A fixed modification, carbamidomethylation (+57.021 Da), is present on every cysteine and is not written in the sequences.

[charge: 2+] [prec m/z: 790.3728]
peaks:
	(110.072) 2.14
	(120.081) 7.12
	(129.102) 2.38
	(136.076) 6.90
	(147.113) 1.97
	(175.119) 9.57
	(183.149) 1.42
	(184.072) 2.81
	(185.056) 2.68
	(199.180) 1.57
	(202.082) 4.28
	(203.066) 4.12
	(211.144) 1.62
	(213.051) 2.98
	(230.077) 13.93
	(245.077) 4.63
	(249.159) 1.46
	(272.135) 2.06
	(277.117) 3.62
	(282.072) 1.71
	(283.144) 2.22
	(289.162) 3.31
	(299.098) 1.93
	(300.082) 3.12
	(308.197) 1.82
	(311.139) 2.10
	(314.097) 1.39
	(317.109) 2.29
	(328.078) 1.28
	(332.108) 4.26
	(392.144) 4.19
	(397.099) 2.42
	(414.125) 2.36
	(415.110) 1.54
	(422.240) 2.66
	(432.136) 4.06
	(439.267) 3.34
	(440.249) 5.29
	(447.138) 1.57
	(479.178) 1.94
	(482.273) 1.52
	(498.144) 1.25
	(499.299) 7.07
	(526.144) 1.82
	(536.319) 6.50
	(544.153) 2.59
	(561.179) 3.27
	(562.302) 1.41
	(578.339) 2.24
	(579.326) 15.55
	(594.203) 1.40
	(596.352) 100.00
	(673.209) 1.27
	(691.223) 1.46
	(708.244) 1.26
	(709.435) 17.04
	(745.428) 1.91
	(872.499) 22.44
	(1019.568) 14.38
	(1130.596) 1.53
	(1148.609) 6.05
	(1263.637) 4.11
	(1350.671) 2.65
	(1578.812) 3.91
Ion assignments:
y1+ +R 175.119
y2+ +N 289.162
y4+ +PI 499.299
y5+ +P 596.352
y6+ +I 709.435
y7+ +Y 872.499
y8+ +F 1019.568
y9+ +E 1148.609
y10+ +D 1263.637
y11+ +S 1350.671
b2+ +ND 230.077
b3+ +S 317.109
b4+ +D 432.136
b5+ +E 561.179
b6+ +F 708.244
y2-NH3+ 272.135
y4-NH3+ 482.273
y5-NH3+ 579.326
y9-H2O+ 1130.596
b2-NH3+ 213.051
b3-H2O+ 299.098
b3-NH3+ 300.082
b4-H2O+ 414.125
b4-NH3+ 415.110
b5-NH3+ 544.153
b6-NH3+ 691.223
a2+ 202.082
int. IP-CO 183.149
int. DS-H2O 185.056
int. DS 203.066
int. IP 211.144
int. DE 245.077
int. EF 277.117
int. FY-CO 283.144
int. IPP 308.197
int. FY 311.139
int. SDE-H2O 314.097
int. SDE 332.108
int. DEF 392.144
int. PPIN 422.240
int. DSDE 447.138
int. SDEF 479.178
imm(F) 120.081
imm(Y) 136.076
First choice: NDSDEFYIPPINR, 99%
Theoretical neutral mass: 1578.7314 Da | Error: -0.2 ppm | Matched intensity: 86% | Cleavages seen: 10 of 12 | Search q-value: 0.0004

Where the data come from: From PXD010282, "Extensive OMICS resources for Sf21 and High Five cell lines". Species in the dataset: Spodoptera frugiperda and Trichoplusia ni. Recorded for this sample: strain: Sf21; material: cells; extract: tryptic peptides, high pH reversed-phase prefractionated; method: MaxQuant Andromeda peak list, HCD FTMS. The peptides result from digestion with trypsin. Fragment m/z values are singly charged equivalents where a charge could be assigned, and as recorded otherwise.